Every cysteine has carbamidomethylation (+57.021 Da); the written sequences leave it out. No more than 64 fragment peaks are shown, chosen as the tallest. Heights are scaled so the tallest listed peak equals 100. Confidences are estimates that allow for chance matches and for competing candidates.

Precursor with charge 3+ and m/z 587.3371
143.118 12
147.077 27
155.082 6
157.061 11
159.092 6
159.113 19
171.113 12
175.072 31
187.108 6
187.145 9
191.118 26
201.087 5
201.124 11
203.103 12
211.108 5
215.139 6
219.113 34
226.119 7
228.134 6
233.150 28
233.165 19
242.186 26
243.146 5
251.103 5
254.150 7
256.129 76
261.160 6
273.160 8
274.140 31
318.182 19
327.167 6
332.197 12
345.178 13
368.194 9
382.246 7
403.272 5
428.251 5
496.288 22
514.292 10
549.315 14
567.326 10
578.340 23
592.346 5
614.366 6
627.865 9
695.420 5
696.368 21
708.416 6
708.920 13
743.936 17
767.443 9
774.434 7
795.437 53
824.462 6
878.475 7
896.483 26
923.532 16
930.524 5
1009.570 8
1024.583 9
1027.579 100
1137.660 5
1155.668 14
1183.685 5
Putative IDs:
1. SSVAFIKPGVNKAEVTI [99%]
Molecular formula: C80H134N20O24; Calculated mass: 1758.9880 Da; Share of listed intensity explained: 72%; Bonds covered: 8 of 16; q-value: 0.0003; Protein's organism: Mus musculus; Neutral mass: 1758.989 Da; Residues the ladder does not order: F5-I6, G9-V10, N11-V15, T16-I17
Identified fragments: 143.118 (internal VA-CO), 147.077 (a2), 155.082 (internal PG), 157.061 (b2-H2O), 159.113 (internal SV-CO), 171.113 (internal VA), 175.072 (b2), 187.108 (internal SV), 191.118 (internal AF-CO), 201.087 (internal AE), 201.124 (internal VT), 215.139 (y2-H2O), 219.113 (internal AF), 233.150 (y2), 233.165 (internal FI-CO), 242.186 (internal IK), 243.146 (internal NK), 254.150 (internal PGV), 256.129 (b3-H2O), 261.160 (internal FI), 274.140 (b3), 318.182 (internal VAF), 327.167 (b4-H2O), 332.197 (internal AFI), 345.178 (b4), 368.194 (internal PGVN), 382.246 (internal KPGV), 428.251 (y8-H2O++), 496.288 (internal PGVNK), 514.292 (y10++), 567.326 (internal PGVNKA), 578.340 (y11++), 708.416 (y13++), 743.936 (y14++), 774.434 (y7), 930.524 (y9), 1009.570 (y10-H2O), 1027.579 (y10), 1137.660 (y11-H2O), 1155.668 (y11)

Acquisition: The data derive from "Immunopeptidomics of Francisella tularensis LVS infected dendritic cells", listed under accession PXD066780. MHC-II (I-Ab) complexes were immunoprecipitated with Y-3P antibody, acid-eluted and cleaned by SCX and C18 solid-phase extraction. Bacterial pellets were lysed in SDC and digested with Lys-C/trypsin. Nano-LC C18 reversed phase with positive-mode HCD DDA on a Q Exactive. Which protease was used? None; the peptides were measured undigested. The instrument was Q Exactive.